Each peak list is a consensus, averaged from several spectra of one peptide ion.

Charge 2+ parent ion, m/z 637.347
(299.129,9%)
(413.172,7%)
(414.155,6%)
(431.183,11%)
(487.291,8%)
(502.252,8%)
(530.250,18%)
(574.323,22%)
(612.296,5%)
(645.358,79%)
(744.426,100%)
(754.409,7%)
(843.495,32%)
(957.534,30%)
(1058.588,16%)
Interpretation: NTTNVVASAAAVR (99%)
Modified residues: none; Molecular formula: C52H92N18O19; Calculated monoisotopic mass: 1272.6786 Da; Intensity explained: 98%; Bonds covered: 7 of 12; Order not fixed by the main ion series: N1-T2, A9-R13
Annotation: y5 (487.291), y6 (574.323), y7 (645.358), y8 (744.426), y9 (843.495), y10 (957.534), y11 (1058.588), b4 (431.183), b5 (530.250), b3-18 (299.129), b4-18 (413.172), b4-17 (414.155), b6-17 (612.296), a5 (502.252)

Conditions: Biological source: Zea mays. Method used for fragmentation: CID.